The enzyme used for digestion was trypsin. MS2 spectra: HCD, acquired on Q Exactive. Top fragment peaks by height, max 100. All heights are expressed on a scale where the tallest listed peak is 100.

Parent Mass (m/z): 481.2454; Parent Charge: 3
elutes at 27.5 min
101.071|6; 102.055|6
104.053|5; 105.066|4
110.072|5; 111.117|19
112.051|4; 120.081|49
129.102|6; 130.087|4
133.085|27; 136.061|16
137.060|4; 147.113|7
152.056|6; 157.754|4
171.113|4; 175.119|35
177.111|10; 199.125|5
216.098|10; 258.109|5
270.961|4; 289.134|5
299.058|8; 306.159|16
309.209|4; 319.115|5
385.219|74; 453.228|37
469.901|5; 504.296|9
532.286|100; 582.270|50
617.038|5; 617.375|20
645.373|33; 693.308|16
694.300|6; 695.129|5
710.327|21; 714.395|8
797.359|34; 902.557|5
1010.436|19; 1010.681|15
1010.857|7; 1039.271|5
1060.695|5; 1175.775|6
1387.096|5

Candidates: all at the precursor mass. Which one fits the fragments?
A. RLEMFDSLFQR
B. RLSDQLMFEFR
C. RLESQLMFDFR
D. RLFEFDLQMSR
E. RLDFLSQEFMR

Which one? E, RLDFLSQEFMR. Matched b and y ions: 1 for A, 1 for B, 1 for C, 1 for D and 9 for E.

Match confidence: very high, 99%
Assigned peaks:
- b4, 532.286
- b3, 385.219
- y4, 582.270
- F immonium, 120.081
- y3, 453.228
- y1, 175.119
- y6, 797.359
- b5, 645.373
- y5, 710.327
- a5, 617.375
- y2, 306.159
- y5-NH3, 693.308
- int. SQ, 216.098
- a4, 504.296
- b6-H2O, 714.395
- E immonium, 102.055
- Q immonium, 101.071
- y2-NH3, 289.134
- M immonium, 104.053
- int. QE, 258.109